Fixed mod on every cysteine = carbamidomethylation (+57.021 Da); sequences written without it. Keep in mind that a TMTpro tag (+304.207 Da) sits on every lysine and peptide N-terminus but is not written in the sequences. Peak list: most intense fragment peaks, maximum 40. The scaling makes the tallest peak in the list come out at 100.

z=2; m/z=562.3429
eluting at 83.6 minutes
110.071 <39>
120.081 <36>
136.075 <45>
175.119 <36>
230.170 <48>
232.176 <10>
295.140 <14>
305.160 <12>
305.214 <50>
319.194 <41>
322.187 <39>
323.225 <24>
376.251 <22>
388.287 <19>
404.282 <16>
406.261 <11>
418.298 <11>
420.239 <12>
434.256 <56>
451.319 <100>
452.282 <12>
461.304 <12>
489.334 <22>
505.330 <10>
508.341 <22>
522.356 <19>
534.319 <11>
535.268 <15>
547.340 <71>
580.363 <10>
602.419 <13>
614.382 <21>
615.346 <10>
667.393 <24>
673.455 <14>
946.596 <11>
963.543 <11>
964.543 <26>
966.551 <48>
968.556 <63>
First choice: AIIAEFR [near certain]
Elemental formula: C46[13C]7H87N11[15N]2O13
Mass error: -0.8 ppm
Share of listed intensity explained: 23%
Bonds covered: 6 of 6
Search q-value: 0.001
Source protein: Origin recognition complex subunit 1 (Orc1, Q9Z1N2)
Protein positions: 759-765
Organism: Mus musculus
Measured neutral mass: 1122.671 Da
Order not shown by the fragments: none
Annotation:
- y1, 175.12
- y2, 322.19
- b1, 376.25
- b2, 489.33
- b3, 602.42
- b4, 673.46
- y2-NH3, 305.16
- imm(F), 120.08
- whole tag, 305.21

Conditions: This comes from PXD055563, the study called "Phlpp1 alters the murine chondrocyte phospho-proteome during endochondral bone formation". The origin of the sample is Mus musculus. The study asks whether the phosphatases Phlpp1 and Phlpp2 regulate endochondral ossification and how their loss changes chondrocyte signaling. Chondrocytes from wild type, Phlpp1-/-, Phlpp2-/- and Phlpp1/2 double knockout mice were profiled by TMTpro-multiplexed total and phospho-proteomics, alongside transcriptomics. Sample details: material: chondrocytes; extract: total protein (unenriched); fraction: 09. Protein digestion was performed with trypsin. The mass spectrometer used for acquisition was Orbitrap Fusion Lumos.